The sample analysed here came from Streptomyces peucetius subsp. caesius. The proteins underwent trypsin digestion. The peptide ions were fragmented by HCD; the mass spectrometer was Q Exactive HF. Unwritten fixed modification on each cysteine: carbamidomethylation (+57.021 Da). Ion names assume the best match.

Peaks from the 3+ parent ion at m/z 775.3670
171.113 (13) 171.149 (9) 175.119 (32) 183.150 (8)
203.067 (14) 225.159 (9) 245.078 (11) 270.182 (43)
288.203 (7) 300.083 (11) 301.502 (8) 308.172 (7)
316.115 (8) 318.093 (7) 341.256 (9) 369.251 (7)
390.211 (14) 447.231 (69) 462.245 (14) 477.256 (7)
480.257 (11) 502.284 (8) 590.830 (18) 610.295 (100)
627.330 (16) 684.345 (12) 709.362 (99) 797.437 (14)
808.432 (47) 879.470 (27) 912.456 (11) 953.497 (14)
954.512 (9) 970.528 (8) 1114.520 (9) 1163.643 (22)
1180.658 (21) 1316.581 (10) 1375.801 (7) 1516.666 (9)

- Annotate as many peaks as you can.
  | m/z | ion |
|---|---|
| 171.113 | b2 |
| 175.119 | y1 |
| 203.067 | int. DS |
| 245.078 | int. DE |
| 270.182 | int. AVV |
| 300.083 | int. DSD-H2O |
| 308.172 | b3 |
| 316.115 | int. DEA |
| 318.093 | int. DSD |
| 390.211 | y4 |
| 447.231 | y5 |
| 462.245 | b5-H2O |
| 480.257 | b5 |
| 610.295 | y6 |
| 627.330 | b6 |
| 684.345 | b7 |
| 709.362 | y7 |
| 797.437 | b8 |
| 808.432 | y8 |
| 879.470 | y9 |
| 912.456 | b9 |
| 1114.520 | b11 |
| 1316.581 | b13 |
| 1516.666 | b15 |

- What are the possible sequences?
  {"AVHTAFGLDSDSDEAVVYGGTGR": "almost certain, 99%"}

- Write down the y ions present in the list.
  y1, y4, y5, y6, y7, y8 and y9.